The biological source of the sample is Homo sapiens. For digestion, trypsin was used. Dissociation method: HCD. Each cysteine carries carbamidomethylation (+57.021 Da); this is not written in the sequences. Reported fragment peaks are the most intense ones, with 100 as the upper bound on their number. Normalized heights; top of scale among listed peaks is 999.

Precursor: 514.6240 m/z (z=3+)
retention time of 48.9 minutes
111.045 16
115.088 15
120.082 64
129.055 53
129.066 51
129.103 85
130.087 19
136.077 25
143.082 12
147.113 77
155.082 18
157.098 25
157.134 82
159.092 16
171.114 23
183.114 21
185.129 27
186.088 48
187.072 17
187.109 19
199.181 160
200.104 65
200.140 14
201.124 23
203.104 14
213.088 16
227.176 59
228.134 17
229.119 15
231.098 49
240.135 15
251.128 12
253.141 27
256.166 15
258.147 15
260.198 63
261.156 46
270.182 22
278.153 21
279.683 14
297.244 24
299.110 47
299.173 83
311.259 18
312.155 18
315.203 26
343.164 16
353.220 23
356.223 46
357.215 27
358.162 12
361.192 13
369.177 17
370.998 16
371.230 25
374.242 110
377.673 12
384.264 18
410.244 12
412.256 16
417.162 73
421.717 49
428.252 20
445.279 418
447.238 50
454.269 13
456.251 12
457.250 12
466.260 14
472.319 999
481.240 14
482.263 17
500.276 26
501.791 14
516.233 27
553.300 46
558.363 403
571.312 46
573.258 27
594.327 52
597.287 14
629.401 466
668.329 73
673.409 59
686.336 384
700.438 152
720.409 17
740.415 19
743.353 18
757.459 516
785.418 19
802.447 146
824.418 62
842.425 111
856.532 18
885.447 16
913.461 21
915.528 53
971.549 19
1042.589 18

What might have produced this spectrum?
LGVTQ[+0.9840]ADVGAALANLK - almost certain

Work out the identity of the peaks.
y1 at 147.113; y2 at 260.198; y3 at 374.242; y4 at 445.279; y5 at 558.363; y5++ at 279.683; y6 at 629.401; y6++ at 315.203; y7 at 700.438; y8 at 757.459; y9 at 856.532; y10 at 971.549; y11 at 1042.589; b2 at 171.114; b3 at 270.182; b4 at 371.230; b5 at 500.276; b6 at 571.312; b7 at 686.336; b8 at 785.418; b9 at 842.425; b10 at 913.461; y1-H2O at 129.103; y1-NH3 at 130.087; y3-NH3 at 357.215; y4-NH3 at 428.252; b4-H2O at 353.220; b5-H2O at 482.263; b6-H2O at 553.300; b7-H2O at 668.329; b9-H2O at 824.418; int. AA-CO at 115.088; int. GA at 129.066; int. AA at 143.082; int. GV at 157.098; int. AL-CO at 157.134; int. VT-H2O at 183.114; int. AL at 185.129; int. AN at 186.088; int. AD at 187.072; int. GAA at 200.104; int. NL-CO at 200.140; int. VT at 201.124; int. TQ[+0.9840]-CO at 203.104; int. TQ[+0.9840]-H2O at 213.088; int. NL at 228.134; int. TQ[+0.9840] at 231.098; int. GVT-H2O at 240.135; int. AAL at 256.166; int. GVT at 258.147; int. LAN at 299.173; int. ADVG at 343.164; int. LANL at 412.256; int. TQ[+0.9840]AD at 417.162

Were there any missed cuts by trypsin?
Zero missed sites.

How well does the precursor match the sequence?
A theoretical m/z of 514.6226 puts the error at +2.7 ppm.

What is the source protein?
POU domain, class 4, transcription factor 3 (POU4F3, Q15319), residues 201 to 216.

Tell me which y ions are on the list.
y1, y2, y3, y4, y5, y6, y7, y8, y9, y10 and y11.